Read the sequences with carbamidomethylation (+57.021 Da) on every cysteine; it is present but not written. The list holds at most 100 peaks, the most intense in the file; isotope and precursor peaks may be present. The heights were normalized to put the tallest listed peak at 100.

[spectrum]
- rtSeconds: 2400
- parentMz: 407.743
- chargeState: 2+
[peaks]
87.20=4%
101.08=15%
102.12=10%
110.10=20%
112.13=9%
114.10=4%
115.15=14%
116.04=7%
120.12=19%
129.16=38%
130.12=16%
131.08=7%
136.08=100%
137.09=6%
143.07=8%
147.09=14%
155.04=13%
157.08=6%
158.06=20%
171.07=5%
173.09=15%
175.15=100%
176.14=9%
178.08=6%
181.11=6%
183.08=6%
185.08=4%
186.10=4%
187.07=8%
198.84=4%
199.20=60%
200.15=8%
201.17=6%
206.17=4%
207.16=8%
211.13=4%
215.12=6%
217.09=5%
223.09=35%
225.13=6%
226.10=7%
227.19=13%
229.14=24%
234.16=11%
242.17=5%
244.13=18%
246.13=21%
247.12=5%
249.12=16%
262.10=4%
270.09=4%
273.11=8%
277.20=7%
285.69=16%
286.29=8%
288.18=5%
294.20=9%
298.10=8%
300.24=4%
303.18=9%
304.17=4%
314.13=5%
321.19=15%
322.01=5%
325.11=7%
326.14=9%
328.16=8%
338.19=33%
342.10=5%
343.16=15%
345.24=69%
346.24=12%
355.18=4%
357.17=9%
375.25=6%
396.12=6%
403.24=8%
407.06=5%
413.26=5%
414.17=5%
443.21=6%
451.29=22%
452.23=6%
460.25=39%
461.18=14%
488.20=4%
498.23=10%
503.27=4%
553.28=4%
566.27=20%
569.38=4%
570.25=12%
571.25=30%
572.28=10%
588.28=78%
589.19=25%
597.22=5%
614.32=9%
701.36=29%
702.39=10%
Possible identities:
1. LLQDVAR, probability 99%
Chemical formula: C35H63N11O11 | Intensity explained: 43% | Bonds covered: 6 of 6 | Source protein: Glycerol-3-phosphate dehydrogenase [NAD(P)+] (gpsA, P0A6S9) | Precursor neutral mass: 813.471 Da
Fragment assignments:
y1 175.15
y2 246.13
y3 345.24
y4 460.25
y5 588.28
y6 701.36
b2 227.19
b3 355.18
b5 569.38
y1-H2O 157.08
y1-NH3 158.06
y2-NH3 229.14
y3-NH3 328.16
y4-NH3 443.21
y5-H2O 570.25
y5-NH3 571.25
b3-NH3 338.19
a2 199.20
y4 13C 461.18
y5-NH3 13C 572.28
y5 13C 589.19
y6 13C 702.39

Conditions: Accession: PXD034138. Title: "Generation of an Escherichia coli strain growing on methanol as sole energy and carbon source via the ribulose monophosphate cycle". The sample analysed here came from Escherichia coli. Sample conditions: material: cells. Enzyme used for proteolysis: trypsin. The mass spectrometer was Orbitrap Fusion Lumos. Fragment m/z values are accurate only to about 0.5.